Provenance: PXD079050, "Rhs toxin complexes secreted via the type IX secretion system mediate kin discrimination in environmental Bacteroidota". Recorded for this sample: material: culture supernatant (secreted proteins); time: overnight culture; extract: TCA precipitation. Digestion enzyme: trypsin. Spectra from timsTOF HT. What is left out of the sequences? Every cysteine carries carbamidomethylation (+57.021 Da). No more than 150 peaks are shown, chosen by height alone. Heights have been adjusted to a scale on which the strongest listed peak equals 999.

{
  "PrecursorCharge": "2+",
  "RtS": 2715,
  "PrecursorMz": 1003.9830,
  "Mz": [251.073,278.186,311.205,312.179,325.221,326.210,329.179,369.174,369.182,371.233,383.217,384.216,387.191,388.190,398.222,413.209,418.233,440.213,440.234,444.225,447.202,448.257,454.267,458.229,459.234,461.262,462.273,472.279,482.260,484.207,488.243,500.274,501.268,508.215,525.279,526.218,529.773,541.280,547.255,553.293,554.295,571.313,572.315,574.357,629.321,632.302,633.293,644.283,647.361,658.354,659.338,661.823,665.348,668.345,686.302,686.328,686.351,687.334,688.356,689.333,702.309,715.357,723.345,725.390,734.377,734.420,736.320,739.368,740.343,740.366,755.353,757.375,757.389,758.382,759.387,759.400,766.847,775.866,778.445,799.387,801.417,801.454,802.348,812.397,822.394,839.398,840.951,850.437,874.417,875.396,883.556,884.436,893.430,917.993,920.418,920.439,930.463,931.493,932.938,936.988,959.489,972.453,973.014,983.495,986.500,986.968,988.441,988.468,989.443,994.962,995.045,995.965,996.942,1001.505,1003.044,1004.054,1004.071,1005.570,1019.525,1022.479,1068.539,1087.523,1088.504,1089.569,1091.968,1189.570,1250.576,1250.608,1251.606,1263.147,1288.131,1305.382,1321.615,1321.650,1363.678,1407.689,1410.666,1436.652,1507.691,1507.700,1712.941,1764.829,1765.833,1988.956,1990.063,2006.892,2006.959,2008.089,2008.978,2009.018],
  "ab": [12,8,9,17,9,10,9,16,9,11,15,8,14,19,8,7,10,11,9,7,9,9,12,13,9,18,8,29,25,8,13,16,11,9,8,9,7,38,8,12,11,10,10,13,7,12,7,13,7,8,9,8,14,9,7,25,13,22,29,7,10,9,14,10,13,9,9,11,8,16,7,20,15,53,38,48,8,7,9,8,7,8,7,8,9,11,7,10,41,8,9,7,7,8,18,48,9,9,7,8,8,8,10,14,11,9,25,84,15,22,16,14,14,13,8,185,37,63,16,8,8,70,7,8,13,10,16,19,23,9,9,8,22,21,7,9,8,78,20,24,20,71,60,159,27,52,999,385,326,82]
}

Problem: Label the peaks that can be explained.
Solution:
- y2+, 312.179
- y3+, 383.217
- y5+, 541.280
- y6+, 688.356
- y7+, 759.400
- y8+, 874.417
- y9+, 988.468
- y10+, 1087.523
- y11+, 1250.576
- y12+, 1321.615
- y13+, 1436.652
- y14+, 1507.691
- y16++, 839.398
- y17+, 1764.829
- b4+, 387.191
- b5+, 500.274
- b6+, 571.313
- b7+, 686.328
- b8+, 757.375
- b9+, 920.439
- y18-H2O++, 930.463
- b4-H2O+, 369.174
- b5-H2O+, 482.260
- b6-H2O+, 553.293
- b8-H2O+, 739.368
- b8-NH3+, 740.343
- b10-H2O+, 1001.505
- a5+, 472.279
- parent-H2O++, 994.962
- parent+, 2006.959
- int. SGLA, 329.179
- b7+ 13C, 687.334
- y17+ 13C, 1765.833

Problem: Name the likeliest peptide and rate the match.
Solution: Q[+0.9840]LSGLADAYVNDAFGTAHR (high, 99%)